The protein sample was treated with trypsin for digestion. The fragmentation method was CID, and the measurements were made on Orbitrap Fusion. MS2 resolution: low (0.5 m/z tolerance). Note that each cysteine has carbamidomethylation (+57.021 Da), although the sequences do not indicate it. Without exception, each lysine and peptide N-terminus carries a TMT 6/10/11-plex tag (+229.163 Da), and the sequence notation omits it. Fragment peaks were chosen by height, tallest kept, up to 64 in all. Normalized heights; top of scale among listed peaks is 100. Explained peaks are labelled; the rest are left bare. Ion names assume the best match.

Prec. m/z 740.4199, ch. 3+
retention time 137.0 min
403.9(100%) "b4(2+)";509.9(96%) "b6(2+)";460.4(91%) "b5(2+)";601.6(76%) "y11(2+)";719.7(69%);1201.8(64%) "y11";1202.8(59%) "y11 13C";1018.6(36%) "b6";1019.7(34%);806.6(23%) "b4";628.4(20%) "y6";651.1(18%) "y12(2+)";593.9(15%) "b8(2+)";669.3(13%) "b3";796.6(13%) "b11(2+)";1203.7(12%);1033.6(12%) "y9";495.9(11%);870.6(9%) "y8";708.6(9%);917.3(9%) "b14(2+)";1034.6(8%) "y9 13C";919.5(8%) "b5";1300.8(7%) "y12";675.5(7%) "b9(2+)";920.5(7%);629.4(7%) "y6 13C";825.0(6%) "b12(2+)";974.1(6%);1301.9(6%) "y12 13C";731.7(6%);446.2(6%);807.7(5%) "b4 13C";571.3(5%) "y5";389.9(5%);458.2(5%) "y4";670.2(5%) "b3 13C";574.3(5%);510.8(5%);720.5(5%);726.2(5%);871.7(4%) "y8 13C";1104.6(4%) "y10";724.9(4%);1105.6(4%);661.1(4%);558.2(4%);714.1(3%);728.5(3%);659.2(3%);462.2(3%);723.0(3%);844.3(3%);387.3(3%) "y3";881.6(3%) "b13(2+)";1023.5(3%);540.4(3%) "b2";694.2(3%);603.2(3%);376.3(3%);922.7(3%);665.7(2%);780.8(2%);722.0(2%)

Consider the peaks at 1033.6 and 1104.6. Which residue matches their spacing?
The spacing comes out at 71.0. That corresponds to alanine (A), residue mass 71.0.

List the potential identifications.
FYEHIVPAYEIGIALVR
Confidence: 0.99

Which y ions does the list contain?
y3, y4, y5, y6, y8, y9, y10, y11 and y12.

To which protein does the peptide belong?
RING-type domain-containing protein (PAPYR_9085, A0ABQ8U980), residues 170 to 186.